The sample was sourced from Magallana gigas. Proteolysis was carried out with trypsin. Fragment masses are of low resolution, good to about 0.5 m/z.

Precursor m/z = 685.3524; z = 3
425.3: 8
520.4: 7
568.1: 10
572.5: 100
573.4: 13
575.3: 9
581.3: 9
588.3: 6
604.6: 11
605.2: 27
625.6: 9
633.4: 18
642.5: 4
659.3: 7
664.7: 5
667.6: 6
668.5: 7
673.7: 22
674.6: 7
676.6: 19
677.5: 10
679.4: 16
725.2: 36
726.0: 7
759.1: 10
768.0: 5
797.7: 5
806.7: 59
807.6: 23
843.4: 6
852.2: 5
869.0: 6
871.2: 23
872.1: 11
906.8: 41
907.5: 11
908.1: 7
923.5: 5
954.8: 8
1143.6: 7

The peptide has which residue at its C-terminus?
K, that is, lysine.

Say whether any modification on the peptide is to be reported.
Modifications to report: none.

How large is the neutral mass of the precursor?
In daltons, 2053.035, from (m/z − 1.00728) × 3.

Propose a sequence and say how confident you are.
ELAEYAQDQKDKDFLLK (0.99)

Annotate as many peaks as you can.
- y4, 520.4
- y9^2+, 568.1
- y10^2+ +D, 625.6
- y12^2+ +AQ, 725.2
- y13^2+ +Y, 806.7
- y14^2+ +E, 871.2
- y14^3+, 581.3
- y15^2+ +A, 906.8
- y16^3+ +L, 642.5
- b13^2+, 768.0
- b4-H2O, 425.3
- b5-H2O, 588.3
- b6-H2O, 659.3
- b13-H2O^2+, 759.1
- precursor-H2O^3+, 679.4